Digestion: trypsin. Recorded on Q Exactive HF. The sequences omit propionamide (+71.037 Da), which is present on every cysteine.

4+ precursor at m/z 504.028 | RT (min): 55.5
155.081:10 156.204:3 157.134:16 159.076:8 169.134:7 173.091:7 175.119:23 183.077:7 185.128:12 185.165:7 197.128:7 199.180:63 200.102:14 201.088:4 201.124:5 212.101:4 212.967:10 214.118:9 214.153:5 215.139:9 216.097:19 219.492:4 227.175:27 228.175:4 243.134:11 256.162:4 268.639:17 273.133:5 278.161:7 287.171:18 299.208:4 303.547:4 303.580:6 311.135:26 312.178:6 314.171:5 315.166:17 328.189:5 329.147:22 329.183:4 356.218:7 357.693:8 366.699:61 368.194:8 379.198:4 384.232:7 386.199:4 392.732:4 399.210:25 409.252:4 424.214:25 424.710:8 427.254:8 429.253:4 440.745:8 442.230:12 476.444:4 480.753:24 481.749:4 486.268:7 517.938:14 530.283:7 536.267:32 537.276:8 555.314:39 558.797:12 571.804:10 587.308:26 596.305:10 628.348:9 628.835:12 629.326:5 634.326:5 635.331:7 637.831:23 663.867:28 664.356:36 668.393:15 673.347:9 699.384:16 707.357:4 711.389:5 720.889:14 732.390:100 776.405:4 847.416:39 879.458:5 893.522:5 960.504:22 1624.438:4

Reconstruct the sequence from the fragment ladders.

The 4+ precursor at m/z 504.028 corresponds to a neutral mass of 2012.083 Da.

Stepping through the y ions from the C-terminus, beginning from water plus a proton (19.018):
y1 175.119: +156.101 = R
y2 312.178: +137.059 = H
y3 399.210: +87.032 = S
y4 536.267: +137.057 = H
y5 635.331: +99.064 = V
y6 732.390: +97.059 = P
y7 847.416: +115.026 = D
y8 960.504: +113.088 = L/I
From the final y ion to the full peptide (MH+): 1052.59 = a gap of unknown composition

The b series is read from the N-terminus and starts from a proton (1.007):
b2 227.175: +226.168 = perhaps L/I + L/I
b3 356.218: +129.043 = E
b4 427.254: +71.036 = A
b5 555.314: +128.060 = Q
b6 668.393: +113.079 = L/I

b 668.393 plus y 960.504 differs from the neutral mass plus two protons by 385.20 = a gap of unknown composition

From these steps alone: <226.168>EAQL<385.20>LDPVHSHR. L is written for L/I.

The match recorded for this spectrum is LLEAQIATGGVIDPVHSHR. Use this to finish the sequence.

226.168: LL, 226.168 by calculation
385.20: ATGGV, 385.196 by calculation
The peptide's calculated mass is 2012.080 Da.

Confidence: 99%
What each peak is: 155.08 int AT-H2O | 157.13 int IA-CO | 159.08 int TG | 169.13 int PV-CO | 173.09 int AT | 175.12 y1 | 183.08 int EA-H2O | 185.13 int IA | 197.13 int PV | 199.18 a2 | 200.10 int AQ | 201.09 int EA | 214.12 int GGV | 215.14 int LE-CO | 216.10 int TGG | 227.18 b2 | 243.13 int LE | 268.64 y4++ | 311.14 int EAQ-H2O | 312.18 y2 | 314.17 int LEA | 315.17 int TGGV | 328.19 int VID | 329.15 int EAQ | 356.22 b3 | 357.69 y6-H2O++ | 366.70 y6++ | 399.21 y3 | 424.21 y7++ | 427.25 b4 | 442.23 int LEAQ | 480.75 y8++ | 530.28 y9++ | 536.27 y4 | 555.31 b5 | 558.80 y10++ | 587.31 y11++ | 596.31 y17+++ | 628.84 y12-H2O++ | 629.33 y12-NH3++ | 635.33 y5 | 637.83 y12++ | 664.36 y13-H2O++ | 668.39 b6 | 673.35 y13++ | 720.89 y14-H2O++ | 732.39 y6 | 847.42 y7 | 960.50 y8